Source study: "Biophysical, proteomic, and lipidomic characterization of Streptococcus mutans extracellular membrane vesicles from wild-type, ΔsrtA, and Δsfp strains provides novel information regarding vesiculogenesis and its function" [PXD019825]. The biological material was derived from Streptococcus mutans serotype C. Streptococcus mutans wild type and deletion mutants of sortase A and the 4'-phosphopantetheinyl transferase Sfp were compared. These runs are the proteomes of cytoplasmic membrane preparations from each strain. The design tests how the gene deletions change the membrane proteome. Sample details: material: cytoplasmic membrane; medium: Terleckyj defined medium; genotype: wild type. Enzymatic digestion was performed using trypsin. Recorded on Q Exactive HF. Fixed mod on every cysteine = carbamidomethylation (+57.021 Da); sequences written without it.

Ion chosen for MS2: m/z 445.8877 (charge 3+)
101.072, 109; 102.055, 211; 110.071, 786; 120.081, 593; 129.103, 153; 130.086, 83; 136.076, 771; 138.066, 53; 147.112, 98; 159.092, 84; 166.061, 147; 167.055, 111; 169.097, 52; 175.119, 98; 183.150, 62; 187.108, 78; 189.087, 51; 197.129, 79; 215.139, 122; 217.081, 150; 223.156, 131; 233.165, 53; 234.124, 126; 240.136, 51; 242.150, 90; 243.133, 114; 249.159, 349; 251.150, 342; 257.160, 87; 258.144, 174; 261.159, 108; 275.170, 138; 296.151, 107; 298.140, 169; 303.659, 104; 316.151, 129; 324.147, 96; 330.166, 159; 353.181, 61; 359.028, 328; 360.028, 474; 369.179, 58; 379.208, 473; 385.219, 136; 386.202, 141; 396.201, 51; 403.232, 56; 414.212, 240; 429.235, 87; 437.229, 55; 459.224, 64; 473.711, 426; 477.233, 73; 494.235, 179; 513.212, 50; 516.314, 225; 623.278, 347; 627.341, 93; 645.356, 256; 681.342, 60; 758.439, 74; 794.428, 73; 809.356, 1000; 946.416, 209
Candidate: LYLHWEDFGR 0.99
PTMs: none
Calculated mass: 1334.6408 Da
Precursor mass error: +0.4 ppm
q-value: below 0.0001
Order taken from the database: L1-L3, F8-G9
Interpreted peaks:
102.06: E immonium
110.07: H immonium
120.08: F immonium
136.08: Y immonium
159.09: W immonium
175.12: y1
223.16: int LH-CO
249.16: a2
251.15: int LH
296.15: int HW-CO
324.15: int HW
379.21: y3
414.21: int YLH
437.23: int LHW
473.71: y7 2+
494.24: y4
623.28: y5
809.36: y6
946.42: y7
Looks chimeric with: VSELFLELQQK (3+, m/z 445.25): y1 147.11, b2 187.11, y2 275.17, b3 316.15, y3 403.23, b4 429.24, y4 516.31, y5 645.36, y6 758.44